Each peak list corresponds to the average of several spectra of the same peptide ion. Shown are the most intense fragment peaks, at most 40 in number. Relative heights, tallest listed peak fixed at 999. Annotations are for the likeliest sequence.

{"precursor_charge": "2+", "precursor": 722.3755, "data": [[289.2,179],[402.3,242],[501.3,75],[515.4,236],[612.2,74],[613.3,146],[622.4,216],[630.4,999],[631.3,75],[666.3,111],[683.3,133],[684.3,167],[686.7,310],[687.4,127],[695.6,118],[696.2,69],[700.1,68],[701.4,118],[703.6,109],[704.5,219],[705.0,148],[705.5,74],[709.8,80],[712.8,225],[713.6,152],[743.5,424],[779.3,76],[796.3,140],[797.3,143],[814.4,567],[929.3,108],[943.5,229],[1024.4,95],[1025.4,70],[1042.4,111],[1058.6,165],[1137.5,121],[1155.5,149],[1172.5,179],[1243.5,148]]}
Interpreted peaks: 289.2 -> y2+; 402.3 -> y3+; 501.3 -> b5+; 515.4 -> y4+; 612.2 -> b6-H2O+; 622.4 -> y11++; 630.4 -> y5+; 631.3 -> y5+ isotope; 683.3 -> b7-H2O+; 684.3 -> b7-NH3+; 701.4 -> b7+; 743.5 -> y6+; 814.4 -> b8+ or y7+; 943.5 -> y8+; 1042.4 -> b10+; 1058.6 -> y9+; 1172.5 -> y10+
Assignment: SLANDEAIDLLNR - 99%
PTMs: none; Share of listed intensity explained: 58%; Bond coverage: 9 of 12; Residues whose order the peaks leave open: S1-L2, E6-A7, N12-R13

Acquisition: This sample is of Schizosaccharomyces pombe origin. Which fragmentation method? CID. Expect fragment mass errors of up to 0.5 m/z.